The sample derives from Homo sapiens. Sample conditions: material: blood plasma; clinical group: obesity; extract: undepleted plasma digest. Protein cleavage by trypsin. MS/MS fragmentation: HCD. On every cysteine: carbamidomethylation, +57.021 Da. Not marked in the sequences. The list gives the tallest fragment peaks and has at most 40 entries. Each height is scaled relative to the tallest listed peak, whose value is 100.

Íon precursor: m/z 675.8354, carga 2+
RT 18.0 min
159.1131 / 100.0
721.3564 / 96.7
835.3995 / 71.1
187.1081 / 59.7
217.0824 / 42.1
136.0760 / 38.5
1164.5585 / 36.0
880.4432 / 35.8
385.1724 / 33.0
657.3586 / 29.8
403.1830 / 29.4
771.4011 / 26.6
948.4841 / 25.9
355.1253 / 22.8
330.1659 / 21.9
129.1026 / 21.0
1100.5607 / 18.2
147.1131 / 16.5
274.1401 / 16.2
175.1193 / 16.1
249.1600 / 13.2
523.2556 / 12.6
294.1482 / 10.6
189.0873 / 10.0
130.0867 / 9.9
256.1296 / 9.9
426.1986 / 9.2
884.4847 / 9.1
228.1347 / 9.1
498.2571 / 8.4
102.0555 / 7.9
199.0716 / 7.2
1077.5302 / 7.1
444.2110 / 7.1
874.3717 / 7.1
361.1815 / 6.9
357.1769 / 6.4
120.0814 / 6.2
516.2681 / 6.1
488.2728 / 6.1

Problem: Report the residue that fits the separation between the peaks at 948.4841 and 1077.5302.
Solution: A residue mass of 129.0426, that of glutamate (E), matches the observed gap of 129.0461.

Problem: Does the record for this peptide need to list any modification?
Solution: Yes. On the peptide: oxidation on M11.

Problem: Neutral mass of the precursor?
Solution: 1349.656 Da [(m/z − 1.00728) × 2].

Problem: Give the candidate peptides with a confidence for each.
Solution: {"SVSEINPTTQM(+15.99)K": 0.99}

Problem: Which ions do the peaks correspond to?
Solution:
102.0555: immonium E
129.1026: y1-18
130.0867: y1-17
147.1131: y1
159.1131: a2
187.1081: b2
189.0873: int(SE-28)
199.0716: int(SE-18)
217.0824: int(SE)
228.1347: int(IN)
256.1296: b3-18
274.1401: b3
294.1482: y2
330.1659: int(SEI)
357.1769: int(EIN)
361.1815: y6^2
385.1724: b4-18
403.1830: b4
444.2110: int(SEIN)
488.2728: a5
498.2571: b5-18
516.2681: b5
523.2556: y4
657.3586: y6-64
721.3564: y6
771.4011: y7-64
835.3995: y7
884.4847: y8-64
948.4841: y8
1077.5302: y9
1100.5607: y10-64
1164.5585: y10

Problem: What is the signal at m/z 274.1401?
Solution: The peak at m/z 274.1401 comes from b3, that is, the first 3 residues (SVS), charge 1+.

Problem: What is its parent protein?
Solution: Kininogen-1 (KNG1, P01042), residues 621 to 632.

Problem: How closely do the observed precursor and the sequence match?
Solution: From the calculated m/z, 675.8321, an error of +4.9 ppm follows.